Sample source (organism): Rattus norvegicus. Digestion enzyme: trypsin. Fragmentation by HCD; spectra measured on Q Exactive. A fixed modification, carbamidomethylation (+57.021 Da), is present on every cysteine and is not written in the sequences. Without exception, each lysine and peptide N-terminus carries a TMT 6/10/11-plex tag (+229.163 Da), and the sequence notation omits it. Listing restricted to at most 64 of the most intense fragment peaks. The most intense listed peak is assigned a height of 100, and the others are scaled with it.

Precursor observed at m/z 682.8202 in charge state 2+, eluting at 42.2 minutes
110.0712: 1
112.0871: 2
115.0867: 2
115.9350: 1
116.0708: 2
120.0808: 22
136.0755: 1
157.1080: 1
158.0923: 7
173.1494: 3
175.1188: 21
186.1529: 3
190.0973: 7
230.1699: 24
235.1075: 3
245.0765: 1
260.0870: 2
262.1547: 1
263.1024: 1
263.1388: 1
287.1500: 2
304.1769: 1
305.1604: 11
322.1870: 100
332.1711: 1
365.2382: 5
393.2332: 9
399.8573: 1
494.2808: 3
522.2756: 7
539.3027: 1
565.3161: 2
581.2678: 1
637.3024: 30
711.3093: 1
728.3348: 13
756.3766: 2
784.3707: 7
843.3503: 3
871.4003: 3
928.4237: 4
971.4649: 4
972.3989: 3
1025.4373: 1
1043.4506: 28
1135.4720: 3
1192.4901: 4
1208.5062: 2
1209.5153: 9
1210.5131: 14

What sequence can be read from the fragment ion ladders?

The precursor appears at m/z 682.8202 with charge 2+; its neutral mass is 1363.626 Da.

From the C-terminus, the y series, with water plus one proton (19.018) as its origin:
y1 175.1188: +156.1010 = R
y2 322.1870: +147.0682 = F
y 581.2678: +259.0808 = a gap that fits C(+57.02) + V, or M + Q (order open)
y 728.3348: +147.0670 = F
y 972.3989: +244.0641 = a gap that fits D + E (order open)
Step from the last y ion to MH+: 392.23 = Y with the terminal +229.16

The b series is read from the N-terminus and starts from a proton (1.007):
b1 393.2332: +392.2259 = Y with the terminal +229.16
b2 522.2756: +129.0424 = E
b3 637.3024: +115.0268 = D
b4 784.3707: +147.0683 = F
b5 871.4003: +87.0296 = S
b6 928.4237: +57.0234 = G
b7 1043.4506: +115.0269 = D
How far from the last b ion to MH+ minus water? 303.17 = a gap that fits F + R (order open)

The matching sequence is YEDFSGDFR, which has a calculated mass of 1363.625 Da.

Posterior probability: 99%
Explained peaks: 175.1188: y1 | 322.1870: y2 | 581.2678: y5 | 728.3348: y6 | 972.3989: y8 | 393.2332: b1 | 522.2756: b2 | 637.3024: b3 | 784.3707: b4 | 871.4003: b5 | 928.4237: b6 | 1043.4506: b7 | 157.1080: y1-H2O | 158.0923: y1-NH3 | 304.1769: y2-H2O | 305.1604: y2-NH3 | 711.3093: y6-NH3 | 1025.4373: b7-H2O | 365.2382: a1 | 494.2808: a2 | 756.3766: a4 | 235.1075: int FS | 245.0765: int ED | 260.0870: int SGD | 263.1024: int DF | 112.0871: imm(R-NH3) | 120.0808: imm(F) | 136.0755: imm(Y) | 230.1699: tag ion